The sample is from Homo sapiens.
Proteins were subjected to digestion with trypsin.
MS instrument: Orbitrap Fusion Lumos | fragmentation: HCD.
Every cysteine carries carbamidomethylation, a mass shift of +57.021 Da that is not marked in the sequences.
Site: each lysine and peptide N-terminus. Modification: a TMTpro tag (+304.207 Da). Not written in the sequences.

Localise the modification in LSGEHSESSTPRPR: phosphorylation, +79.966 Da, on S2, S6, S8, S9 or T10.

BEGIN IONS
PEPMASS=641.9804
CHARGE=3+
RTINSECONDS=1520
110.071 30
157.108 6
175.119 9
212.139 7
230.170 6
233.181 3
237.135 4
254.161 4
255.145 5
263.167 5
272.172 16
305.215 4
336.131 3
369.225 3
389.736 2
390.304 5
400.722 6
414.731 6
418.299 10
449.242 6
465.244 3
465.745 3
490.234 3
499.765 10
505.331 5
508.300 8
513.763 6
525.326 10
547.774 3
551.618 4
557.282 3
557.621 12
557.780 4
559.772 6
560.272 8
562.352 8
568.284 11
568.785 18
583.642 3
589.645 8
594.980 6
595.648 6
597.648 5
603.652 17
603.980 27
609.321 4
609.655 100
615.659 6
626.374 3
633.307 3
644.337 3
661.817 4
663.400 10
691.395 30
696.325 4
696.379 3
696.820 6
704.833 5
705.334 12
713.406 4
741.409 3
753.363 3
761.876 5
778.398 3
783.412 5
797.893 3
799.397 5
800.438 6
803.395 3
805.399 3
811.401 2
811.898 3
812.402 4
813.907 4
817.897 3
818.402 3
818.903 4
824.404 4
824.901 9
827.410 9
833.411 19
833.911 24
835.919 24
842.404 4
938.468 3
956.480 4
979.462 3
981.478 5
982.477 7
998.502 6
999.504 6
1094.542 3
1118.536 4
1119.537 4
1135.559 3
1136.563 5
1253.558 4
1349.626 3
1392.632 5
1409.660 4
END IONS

The observation of y7^2+ at 400.722, y8^2+ at 465.244 and y7 at 800.438 is consistent with S6 and inconsistent with S8. Localization to S6 is in line with y7^2+ at 400.722, y6 at 713.406 and y7 at 800.438; localization to S9 is not. Ion(s) b5^2+ at 414.731, b3 at 562.352 and b4 at 691.395: match for S6, no match for S2. It sits on S6: LSGEHS[Phospho]ESSTPRPR.

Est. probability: 99%
Annotation:
110.071,immonium H
157.108,y1-H2O
175.119,y1
254.161,y2-H2O
255.145,y2-NH3
263.167,y4^2+
272.172,y2
305.215,cleaved tag
390.304,a1
400.722,y7^2+
414.731,b5^2+
418.299,b1
449.242,b6-H3PO4^2+
465.244,y8^2+
505.331,b2
508.300,y4-NH3
513.763,b7-H3PO4^2+
525.326,y4
557.282,b8-H3PO4^2+
557.780,b8-H3PO4^2+ 13C
562.352,b3
568.284,y10-H3PO4^2+
609.321,precursor-H3PO4^3+
626.374,y5
663.400,a4
691.395,b4
696.379,y6-NH3
704.833,y13-H3PO4^2+
713.406,y6
783.412,y7-NH3
800.438,y7
998.502,y9-H3PO4
999.504,y9-H3PO4 13C
1135.559,y10-H3PO4